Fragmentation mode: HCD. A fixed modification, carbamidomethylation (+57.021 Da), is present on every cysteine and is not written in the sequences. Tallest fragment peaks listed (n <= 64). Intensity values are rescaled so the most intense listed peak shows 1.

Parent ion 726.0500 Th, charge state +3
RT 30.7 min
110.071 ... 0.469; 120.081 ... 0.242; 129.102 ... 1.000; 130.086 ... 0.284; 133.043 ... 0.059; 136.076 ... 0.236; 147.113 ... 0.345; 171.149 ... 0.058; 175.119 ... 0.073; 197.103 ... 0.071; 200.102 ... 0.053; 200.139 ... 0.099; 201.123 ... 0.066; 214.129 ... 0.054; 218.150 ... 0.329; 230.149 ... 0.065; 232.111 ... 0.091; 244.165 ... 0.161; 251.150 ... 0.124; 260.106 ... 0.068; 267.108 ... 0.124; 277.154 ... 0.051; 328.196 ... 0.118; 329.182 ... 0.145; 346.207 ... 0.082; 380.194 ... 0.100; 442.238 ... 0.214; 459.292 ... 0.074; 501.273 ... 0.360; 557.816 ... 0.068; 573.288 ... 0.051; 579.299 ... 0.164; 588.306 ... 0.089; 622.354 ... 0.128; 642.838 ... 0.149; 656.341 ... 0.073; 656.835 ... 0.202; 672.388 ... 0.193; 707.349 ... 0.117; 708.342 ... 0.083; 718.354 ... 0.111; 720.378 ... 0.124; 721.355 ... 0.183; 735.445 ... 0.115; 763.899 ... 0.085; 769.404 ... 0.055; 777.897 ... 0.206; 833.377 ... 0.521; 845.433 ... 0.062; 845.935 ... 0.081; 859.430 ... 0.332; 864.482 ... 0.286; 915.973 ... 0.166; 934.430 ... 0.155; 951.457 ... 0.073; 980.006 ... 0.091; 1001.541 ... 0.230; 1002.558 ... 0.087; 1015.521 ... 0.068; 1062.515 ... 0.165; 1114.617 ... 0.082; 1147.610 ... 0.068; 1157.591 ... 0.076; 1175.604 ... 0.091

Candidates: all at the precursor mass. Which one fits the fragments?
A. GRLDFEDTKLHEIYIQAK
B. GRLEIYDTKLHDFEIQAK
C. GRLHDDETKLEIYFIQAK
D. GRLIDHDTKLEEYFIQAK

Result: A, GRLDFEDTKLHEIYIQAK.

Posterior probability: 99%
Assigned peaks: 110.07 = Imm-H, 120.08 = Imm-F, 129.10 = y1-H2O, 130.09 = y1-NH3, 136.08 = Imm-Y, 147.11 = y1, 197.10 = b2-NH3, 200.10 = int. QA, 200.14 = y2-H2O, 201.12 = y2-NH3, 214.13 = b2, 218.15 = y2, 230.15 = y4 2+, 251.15 = int. LH, 267.11 = int. HE, 277.15 = int. IY, 328.20 = y3-H2O, 329.18 = y3-NH3, 346.21 = y3, 380.19 = int. LHE, 442.24 = b4, 459.29 = y4, 501.27 = y8 2+, 557.82 = y9 2+, 579.30 = b10-H2O 2+, 588.31 = b10 2+, 622.35 = y5, 656.84 = b11 2+, 672.39 = y11 2+, 718.35 = b6, 720.38 = parent-NH3 3+, 721.36 = b12 2+, 735.45 = y6, 777.90 = b13 2+, 833.38 = b7, 859.43 = b14 2+, 864.48 = y7, 915.97 = b15 2+, 934.43 = b8, 980.01 = b16 2+, 1001.54 = y8, 1015.52 = b17 2+, 1062.52 = b9, 1114.62 = y9, 1147.61 = a10, 1157.59 = b10-H2O, 1175.60 = b10